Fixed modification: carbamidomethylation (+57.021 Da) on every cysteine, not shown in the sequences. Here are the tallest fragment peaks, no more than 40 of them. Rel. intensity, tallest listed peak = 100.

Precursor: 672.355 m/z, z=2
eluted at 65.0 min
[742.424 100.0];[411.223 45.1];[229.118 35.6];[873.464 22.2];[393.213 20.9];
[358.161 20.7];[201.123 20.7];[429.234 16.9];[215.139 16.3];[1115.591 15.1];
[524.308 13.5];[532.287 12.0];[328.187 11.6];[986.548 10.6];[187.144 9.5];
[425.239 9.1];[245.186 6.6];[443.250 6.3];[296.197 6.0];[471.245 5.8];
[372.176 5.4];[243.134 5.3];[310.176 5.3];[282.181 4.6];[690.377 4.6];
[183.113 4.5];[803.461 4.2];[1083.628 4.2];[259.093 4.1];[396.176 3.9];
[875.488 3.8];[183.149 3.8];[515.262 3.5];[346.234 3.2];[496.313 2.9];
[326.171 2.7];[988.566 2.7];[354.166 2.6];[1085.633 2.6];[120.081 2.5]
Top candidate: VEELMPLPRPY (99%)
Mods: none
Elemental formula: C62H98N14O17S
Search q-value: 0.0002
Precursor neutral mass: 1342.695 Da
Specificity: one end was not made by the enzyme
Annotated peaks: 201.123 (a2+), 215.139 (int. EL-CO), 229.118 (b2+), 243.134 (int. EL), 259.093 (int. EE), 354.166 (int. EEL-H2O), 358.161 (b3+), 372.176 (int. EEL), 443.250 (a4+), 471.245 (b4+), 515.262 (y4-NH3+), 532.287 (y4+), 742.424 (y6+), 873.464 (y7+), 986.548 (y8+), 1115.591 (y9+)

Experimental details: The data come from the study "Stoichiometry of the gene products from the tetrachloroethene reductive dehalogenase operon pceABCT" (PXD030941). Proteins were digested with trypsin. MS/MS acquired on Orbitrap Exploris 480.